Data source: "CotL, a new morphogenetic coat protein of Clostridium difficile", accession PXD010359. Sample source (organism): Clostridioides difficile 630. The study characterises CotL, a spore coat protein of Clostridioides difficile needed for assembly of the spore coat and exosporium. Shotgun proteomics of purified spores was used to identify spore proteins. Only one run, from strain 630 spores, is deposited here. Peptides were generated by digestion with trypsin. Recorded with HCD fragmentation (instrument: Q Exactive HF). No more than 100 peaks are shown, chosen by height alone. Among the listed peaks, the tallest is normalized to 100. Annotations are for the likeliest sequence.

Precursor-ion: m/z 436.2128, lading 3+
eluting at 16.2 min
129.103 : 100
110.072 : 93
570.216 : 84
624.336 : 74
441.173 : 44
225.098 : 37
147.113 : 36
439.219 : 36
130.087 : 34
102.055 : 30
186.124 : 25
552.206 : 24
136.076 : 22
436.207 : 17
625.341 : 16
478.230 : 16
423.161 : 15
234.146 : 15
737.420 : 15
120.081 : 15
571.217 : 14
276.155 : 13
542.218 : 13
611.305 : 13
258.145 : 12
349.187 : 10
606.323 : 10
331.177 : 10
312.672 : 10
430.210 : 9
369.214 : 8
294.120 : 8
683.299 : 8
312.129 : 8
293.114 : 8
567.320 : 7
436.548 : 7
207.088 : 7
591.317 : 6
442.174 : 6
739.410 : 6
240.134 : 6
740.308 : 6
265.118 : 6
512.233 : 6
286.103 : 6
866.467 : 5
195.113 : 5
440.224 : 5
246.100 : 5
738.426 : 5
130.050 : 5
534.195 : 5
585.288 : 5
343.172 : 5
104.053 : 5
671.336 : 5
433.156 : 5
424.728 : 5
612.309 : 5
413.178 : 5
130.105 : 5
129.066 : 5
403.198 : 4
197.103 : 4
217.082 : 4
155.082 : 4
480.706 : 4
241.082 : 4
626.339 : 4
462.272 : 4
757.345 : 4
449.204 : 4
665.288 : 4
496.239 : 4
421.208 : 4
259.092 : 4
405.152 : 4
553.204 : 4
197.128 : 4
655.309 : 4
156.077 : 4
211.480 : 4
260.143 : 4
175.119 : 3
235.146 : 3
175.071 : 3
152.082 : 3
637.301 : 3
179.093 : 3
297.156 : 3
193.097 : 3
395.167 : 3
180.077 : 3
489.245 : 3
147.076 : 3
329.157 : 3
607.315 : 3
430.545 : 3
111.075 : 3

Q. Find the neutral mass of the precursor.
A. Take the m/z, subtract 1.00728, multiply what remains by 3, and you get 1305.617 Da.

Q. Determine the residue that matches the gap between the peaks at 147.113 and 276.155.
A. The interval measures 129.042 and matches glutamate (E), residue mass 129.043.

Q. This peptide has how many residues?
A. Length: 11 residues.

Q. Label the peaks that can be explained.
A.
129.103: y1-18
110.072: imm. H
570.216: b5
624.336: y5
441.173: b4
225.098: b2
147.113: y1
439.219: y3
130.087: y1-17
102.055: imm. E
186.124: internal GK
552.206: b5-18
136.076: imm. Y
625.341: y5 M+1
478.230: internal GKYE
423.161: b4-18
737.420: y6
571.217: b5 M+1
276.155: y2
542.218: a5
258.145: y2-18
349.187: internal GKY
606.323: y5-18
312.672: y5^2
430.210: p-18^3
369.214: y6^2
294.120: b3-18
683.299: b6
312.129: b3
293.114: internal YE
207.088: b2-18
442.174: b4 M+1
265.118: internal YE-28
866.467: y7
440.224: y3 M+1
738.426: y6 M+1
585.288: y10^2
433.156: internal SSEE
424.728: y7-18^2
413.178: a4
130.105: y1-18 M+1
197.103: a2
217.082: internal SE
241.082: internal EE-18
626.339: y5 M+2
462.272: internal IGKY
665.288: b6-18
421.208: y3-18
259.092: internal EE
553.204: b5-18 M+1
655.309: a6
175.071: internal SS
147.076: internal SS-28
607.315: y5-17
430.545: p-18^3 M+1
111.075: imm. H M+1

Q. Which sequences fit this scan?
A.
#1 HSSEEIGKYEK | 99%

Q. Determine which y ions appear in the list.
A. y1, y2, y3, y5, y6, y7 and y10.

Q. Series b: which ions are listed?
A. b2, b3, b4, b5 and b6.